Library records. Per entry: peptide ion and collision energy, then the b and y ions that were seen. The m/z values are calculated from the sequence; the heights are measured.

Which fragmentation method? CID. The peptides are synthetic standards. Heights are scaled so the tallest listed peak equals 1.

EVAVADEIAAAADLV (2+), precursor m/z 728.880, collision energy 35
229.118,0.04 (b(2)); 231.170,0.05 (y(2)); 300.155,0.12 (b(3)); 346.197,0.12 (y(3)); 399.224,0.16 (b(4)); 417.234,0.23 (y(4)); 470.261,0.18 (b(5)); 488.271,0.48 (y(5)); 559.309,0.30 (y(6)); 585.288,0.12 (b(6))
630.346,0.39 (y(7)); 714.330,0.12 (b(7)); 743.430,0.07 (y(8)); 827.415,0.46 (b(8)); 872.472,0.05 (y(9)); 898.452,0.50 (b(9)); 969.489,1.00 (b(10)); 987.499,0.09 (y(10)); 1040.526,0.89 (b(11)); 1058.536,0.11 (y(11))
1111.563,0.46 (b(12)); 1157.605,0.05 (y(12)); 1226.590,0.71 (b(13)); 1228.642,0.02 (y(13)); 1339.674,0.04 (b(14))

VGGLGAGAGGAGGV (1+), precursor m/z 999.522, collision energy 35
360.188,0.02 (y(5)); 384.224,0.03 (b(5)); 417.209,0.13 (y(6)); 488.246,0.21 (y(7)); 545.268,0.93 (y(8)); 583.320,0.31 (b(8)); 616.305,0.25 (y(9)); 640.341,0.13 (b(9)); 673.326,1.00 (y(10)); 697.363,0.19 (b(10))
768.400,0.75 (b(11)); 786.410,0.19 (y(11)); 825.421,0.62 (b(12)); 843.432,0.81 (y(12)); 882.443,0.66 (b(13)); 900.453,0.31 (y(13))

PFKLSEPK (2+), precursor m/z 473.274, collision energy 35
147.113,0.03 (y(1)); 243.657,0.01 (b(4)++); 244.166,0.70 (y(2)); 245.128,0.31 (b(2)); 351.213,0.05 (y(6)++); 351.695,0.02 (b(6)++); 373.223,0.22 (b(3)); 400.221,0.06 (b(7)++); 424.747,0.22 (y(7)++); 460.240,0.27 (y(4))
486.307,0.13 (b(4)); 573.340,0.56 (b(5)); 701.419,0.74 (y(6)); 702.382,1.00 (b(6)); 799.435,0.03 (b(7)); 848.488,0.19 (y(7))

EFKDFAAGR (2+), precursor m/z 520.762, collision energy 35
175.119,0.05 (y(1)); 232.140,0.11 (y(2)); 277.118,0.03 (b(2)); 303.178,0.20 (y(3)); 369.676,0.01 (b(6)++); 374.215,0.40 (y(4)); 382.706,0.52 (y(7)++); 405.213,0.04 (b(3)); 456.240,1.00 (y(8)++); 636.310,0.85 (y(6))
667.309,0.03 (b(5)); 738.346,0.01 (b(6)); 764.405,0.15 (y(7)); 866.404,0.01 (b(8))